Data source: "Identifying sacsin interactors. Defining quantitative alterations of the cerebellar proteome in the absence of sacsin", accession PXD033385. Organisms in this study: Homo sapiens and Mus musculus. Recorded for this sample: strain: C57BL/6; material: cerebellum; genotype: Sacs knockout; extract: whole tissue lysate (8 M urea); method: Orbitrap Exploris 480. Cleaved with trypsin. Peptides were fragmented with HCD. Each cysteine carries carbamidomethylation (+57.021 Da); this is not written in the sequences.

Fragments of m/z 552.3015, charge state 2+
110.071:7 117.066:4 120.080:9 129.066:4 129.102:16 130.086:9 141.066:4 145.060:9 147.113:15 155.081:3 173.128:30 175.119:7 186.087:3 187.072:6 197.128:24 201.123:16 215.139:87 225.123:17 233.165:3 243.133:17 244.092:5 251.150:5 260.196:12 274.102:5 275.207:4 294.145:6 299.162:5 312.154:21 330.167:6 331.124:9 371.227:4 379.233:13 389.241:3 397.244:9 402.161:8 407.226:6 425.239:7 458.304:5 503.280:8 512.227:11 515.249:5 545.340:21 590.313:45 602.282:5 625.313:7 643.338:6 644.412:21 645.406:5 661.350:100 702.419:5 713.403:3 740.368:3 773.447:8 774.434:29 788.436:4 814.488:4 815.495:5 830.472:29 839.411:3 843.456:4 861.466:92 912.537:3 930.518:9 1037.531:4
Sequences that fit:
1. ELSLASNELK (high)
Formula: C47H82N12O18 | Precursor mass error: +1.3 ppm | Bonds covered: 8 of 9 | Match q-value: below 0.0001 | Protein match: Ribonuclease inhibitor (Rnh1, Q91VI7) | Position in protein: 283-292 | Measured neutral mass: 1102.588 Da | Order not fixed by the main ion series: E1-L2
Annotation: 129.102 [y1-18] | 130.086 [y1-17] | 147.113 [y1] | 173.128 [int LS-28] | 201.123 [int LS] | 215.139 [a2] | 225.123 [b2-18] | 243.133 [b2] | 244.092 [int NE] | 260.196 [y2] | 312.154 [b3-18] | 330.167 [b3] | 331.124 [int SNE] | 371.227 [y3-18] | 389.241 [y3] | 402.161 [int ASNE] | 425.239 [b4-18] | 503.280 [y4] | 590.313 [y5] | 643.338 [y6-18] | 661.350 [y6] | 774.434 [y7] | 843.456 [y8-18] | 861.466 [y8]